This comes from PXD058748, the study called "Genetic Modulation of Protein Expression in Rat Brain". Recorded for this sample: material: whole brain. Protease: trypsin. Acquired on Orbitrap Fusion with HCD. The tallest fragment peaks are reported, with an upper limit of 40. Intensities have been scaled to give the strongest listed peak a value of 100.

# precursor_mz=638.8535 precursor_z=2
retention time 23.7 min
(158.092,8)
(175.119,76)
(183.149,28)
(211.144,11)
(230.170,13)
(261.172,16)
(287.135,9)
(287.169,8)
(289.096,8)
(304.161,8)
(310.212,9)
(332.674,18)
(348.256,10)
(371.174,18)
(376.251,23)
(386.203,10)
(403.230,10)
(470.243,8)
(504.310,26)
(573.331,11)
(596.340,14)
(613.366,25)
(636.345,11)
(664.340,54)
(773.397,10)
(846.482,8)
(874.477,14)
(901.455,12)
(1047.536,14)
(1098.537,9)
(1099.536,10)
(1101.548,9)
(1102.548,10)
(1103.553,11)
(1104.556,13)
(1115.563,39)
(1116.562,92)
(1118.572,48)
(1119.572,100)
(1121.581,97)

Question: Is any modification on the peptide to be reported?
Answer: Yes, this peptide carries a TMTpro tag on the N-terminus and carbamidomethylation on C3.

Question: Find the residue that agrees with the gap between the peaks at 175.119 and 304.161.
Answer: Peak-to-peak difference 129.042; matches glutamate (E), residue mass 129.043.

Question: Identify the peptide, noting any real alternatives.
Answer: [TMTpro]-AQC[Carbamidomethyl]PIVER [firm]

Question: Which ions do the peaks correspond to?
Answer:
ion	m/z
y1-NH3	158.092
y1	175.119
y2-NH3	287.135
y2	304.161
PIV internal	310.212
a1	348.256
C[Carbamidomethyl]PI internal	371.174
b1	376.251
y3-NH3	386.203
y3	403.230
C[Carbamidomethyl]PIV internal	470.243
b2	504.310
y5-NH3	596.340
y5	613.366
a3	636.345
b3	664.340
y6	773.397
a5	846.482
b5	874.477
y7	901.455

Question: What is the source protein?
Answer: Small ribosomal subunit protein uS7 (Rps5, P24050), residues 64 to 71.

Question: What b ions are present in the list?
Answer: b1, b2, b3 and b5.

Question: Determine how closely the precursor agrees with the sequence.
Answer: The calculated m/z is 638.8538, so the error is -0.4 ppm.

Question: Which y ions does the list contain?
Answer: y1, y2, y3, y5, y6 and y7.